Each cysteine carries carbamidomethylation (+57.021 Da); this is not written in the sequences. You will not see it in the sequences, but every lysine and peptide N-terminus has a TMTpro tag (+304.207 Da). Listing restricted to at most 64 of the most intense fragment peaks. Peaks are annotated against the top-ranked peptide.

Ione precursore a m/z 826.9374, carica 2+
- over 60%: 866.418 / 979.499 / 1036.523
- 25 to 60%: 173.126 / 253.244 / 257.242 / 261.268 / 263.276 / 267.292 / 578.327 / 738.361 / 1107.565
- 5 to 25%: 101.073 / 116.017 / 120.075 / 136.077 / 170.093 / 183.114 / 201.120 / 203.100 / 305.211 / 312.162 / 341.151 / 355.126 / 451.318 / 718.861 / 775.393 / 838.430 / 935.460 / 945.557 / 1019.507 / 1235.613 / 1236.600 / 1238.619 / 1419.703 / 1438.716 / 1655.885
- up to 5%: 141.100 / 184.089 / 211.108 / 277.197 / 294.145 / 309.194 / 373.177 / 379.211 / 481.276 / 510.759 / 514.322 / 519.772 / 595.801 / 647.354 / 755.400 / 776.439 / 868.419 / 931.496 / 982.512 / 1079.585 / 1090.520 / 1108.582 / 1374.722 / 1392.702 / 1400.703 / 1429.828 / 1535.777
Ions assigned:
* 578.327 = b2 +CL
* 738.361 = b3 +C
* 866.418 = b4 +Q
* 979.499 = b5 +L
* 1036.523 = b6 +G
* 1107.565 = b7 +A
* 1236.600 = b8 +E
* 1535.777 = b11 +VTV
* 1419.703 = b10-NH3
Sequence: CLCQLGAEVTVV
Certainty: 0.99
PTMs: only the fixed ones; Mass error: +0.3 ppm; Backbone bonds with an ion: 8 of 11; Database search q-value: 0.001; Measured neutral mass: 1651.860 Da; Order not shown by the fragments: C1-L2, V9-V11

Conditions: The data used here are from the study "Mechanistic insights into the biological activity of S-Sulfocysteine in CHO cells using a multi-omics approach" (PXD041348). Taxon: Cricetulus griseus. Conditions of this sample: run type: fraction series; strain: CHO-K1 GS; material: cells; extract: tryptic peptides, high pH reversed-phase fraction; fraction: fraction 2. Protease: trypsin. For these measurements the instrument was timsTOF Pro.